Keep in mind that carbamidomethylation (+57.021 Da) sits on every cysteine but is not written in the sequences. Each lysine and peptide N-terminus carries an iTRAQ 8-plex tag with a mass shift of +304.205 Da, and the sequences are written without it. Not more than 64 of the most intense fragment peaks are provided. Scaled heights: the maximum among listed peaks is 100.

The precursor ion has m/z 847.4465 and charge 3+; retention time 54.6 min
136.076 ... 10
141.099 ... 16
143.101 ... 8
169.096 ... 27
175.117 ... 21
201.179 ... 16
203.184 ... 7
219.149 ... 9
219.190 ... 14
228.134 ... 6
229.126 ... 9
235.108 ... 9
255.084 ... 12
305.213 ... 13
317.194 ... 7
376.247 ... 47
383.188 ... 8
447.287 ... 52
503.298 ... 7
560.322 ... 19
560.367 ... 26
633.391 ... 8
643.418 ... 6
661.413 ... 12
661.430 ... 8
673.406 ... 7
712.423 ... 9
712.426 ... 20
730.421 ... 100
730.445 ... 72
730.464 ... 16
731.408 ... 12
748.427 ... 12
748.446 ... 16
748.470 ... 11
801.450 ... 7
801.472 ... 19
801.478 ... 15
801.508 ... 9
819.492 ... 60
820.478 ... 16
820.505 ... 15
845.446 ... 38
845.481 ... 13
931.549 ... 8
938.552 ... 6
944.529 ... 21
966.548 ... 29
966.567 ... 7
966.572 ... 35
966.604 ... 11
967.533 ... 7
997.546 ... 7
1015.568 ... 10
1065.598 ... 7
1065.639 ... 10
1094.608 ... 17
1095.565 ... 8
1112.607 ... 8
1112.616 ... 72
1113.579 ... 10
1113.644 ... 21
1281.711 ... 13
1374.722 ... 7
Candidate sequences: {"AALTSAFVTDFPAVN(deam)GLGVSAAR": "98%"}
Modified residues: deamidation on N15 | Elemental formula: C107[13C]7H182N29[15N]O35 | Calculated monoisotopic mass: 2539.3589 Da | Error: -16.2 ppm | Intensity explained: 60% | Neutral mass: 2539.318 Da | Order not shown by the fragments: V19-S20
Fragment annotation: 169.096 (internal PA) | 175.117 (y_1) | 228.134 (internal GLG) | 229.126 (y_2-NH3) | 305.213 (whole tag) | 317.194 (y_3) | 376.247 (b_1) | 447.287 (b_2) | 503.298 (y_5) | 560.322 (y_6) | 560.367 (b_3) | 643.418 (b_4-H2O) | 661.413 (b_4) | 673.406 (y_7) | 712.423 (y_8-H2O) | 730.421 (y_8) | 730.445 (b_5-H2O) | 748.446 (b_5) | 801.478 (b_6-H2O) | 819.492 (b_6) | 845.446 (y_9) | 944.529 (y_10) | 966.548 (b_7) | 997.546 (y_11-H2O) | 1015.568 (y_11) | 1065.639 (b_8) | 1094.608 (y_12-H2O) | 1095.565 (y_12-NH3) | 1112.607 (y_12) | 1281.711 (b_10) | 1374.722 (y_14)

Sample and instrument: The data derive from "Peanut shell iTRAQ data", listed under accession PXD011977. Sample: Arachis hypogaea. Recorded for this sample: run type: fraction series; material: shell; extract: high-pH reversed-phase peptide fraction; itraq channels: mixed treatment conditions. Peptides were produced with trypsin as the protease. Measurements were performed with TripleTOF 5600 as the instrument.